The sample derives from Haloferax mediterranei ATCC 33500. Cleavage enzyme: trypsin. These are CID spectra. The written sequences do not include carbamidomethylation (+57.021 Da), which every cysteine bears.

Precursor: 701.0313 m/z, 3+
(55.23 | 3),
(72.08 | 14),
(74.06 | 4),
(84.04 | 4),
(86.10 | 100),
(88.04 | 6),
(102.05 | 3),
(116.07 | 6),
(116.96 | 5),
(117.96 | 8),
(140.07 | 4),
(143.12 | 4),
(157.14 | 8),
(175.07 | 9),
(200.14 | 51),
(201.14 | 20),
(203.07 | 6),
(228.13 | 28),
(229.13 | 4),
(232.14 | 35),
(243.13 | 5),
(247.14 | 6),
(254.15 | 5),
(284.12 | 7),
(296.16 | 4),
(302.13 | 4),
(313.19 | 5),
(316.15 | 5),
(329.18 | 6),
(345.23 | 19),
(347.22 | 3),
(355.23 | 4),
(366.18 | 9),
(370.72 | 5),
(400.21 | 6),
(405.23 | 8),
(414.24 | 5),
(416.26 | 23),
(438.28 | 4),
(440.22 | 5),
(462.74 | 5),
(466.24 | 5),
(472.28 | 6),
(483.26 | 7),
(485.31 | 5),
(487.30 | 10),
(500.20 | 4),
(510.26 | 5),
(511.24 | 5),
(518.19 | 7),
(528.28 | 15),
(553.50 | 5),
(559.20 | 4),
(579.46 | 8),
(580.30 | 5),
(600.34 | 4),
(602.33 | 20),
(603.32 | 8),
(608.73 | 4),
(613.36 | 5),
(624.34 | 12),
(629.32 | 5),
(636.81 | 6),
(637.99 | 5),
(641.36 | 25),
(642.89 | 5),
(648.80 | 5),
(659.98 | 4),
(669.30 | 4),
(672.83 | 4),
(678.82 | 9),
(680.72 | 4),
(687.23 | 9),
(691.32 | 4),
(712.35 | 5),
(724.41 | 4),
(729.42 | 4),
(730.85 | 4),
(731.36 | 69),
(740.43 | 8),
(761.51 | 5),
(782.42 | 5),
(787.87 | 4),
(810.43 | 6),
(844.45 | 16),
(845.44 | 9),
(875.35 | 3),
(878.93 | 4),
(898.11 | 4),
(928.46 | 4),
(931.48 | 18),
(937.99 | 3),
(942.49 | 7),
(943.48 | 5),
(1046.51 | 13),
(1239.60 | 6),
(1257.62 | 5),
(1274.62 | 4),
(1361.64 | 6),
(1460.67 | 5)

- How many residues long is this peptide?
  Residues: 21.

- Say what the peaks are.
  * 232.14 = y2
* 345.23 = y3
* 416.26 = y4
* 487.30 = y5
* 602.33 = y6
* 731.36 = y7
* 366.18 = y7(2+)
* 844.45 = y8
* 931.48 = y9
* 1046.51 = y10
* 580.30 = y11(2+)
* 1274.62 = y12
* 1361.64 = y13
* 228.13 = b2
* 329.18 = b3
* 528.28 = b6
* 641.36 = b7
* 740.43 = b8
* 942.49 = b10
* 1257.62 = b13
* 928.46 = y19-H2O(2+)
* 440.22 = b5-NH3
* 510.26 = b6-H2O
* 511.24 = b6-NH3
* 624.34 = b7-NH3
* 810.43 = b9-NH3
* 1239.60 = b13-H2O
* 200.14 = a2
* 313.19 = internal GAAI
* 316.15 = internal SDL
* 72.08 = immonium V
* 86.10 = immonium L/I
* 88.04 = immonium D
* 102.05 = immonium E

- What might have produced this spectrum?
  NITGAAIVSDLDSIEDAALGR
Match confidence: 99%

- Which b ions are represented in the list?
  b2, b3, b6, b7, b8, b10 and b13.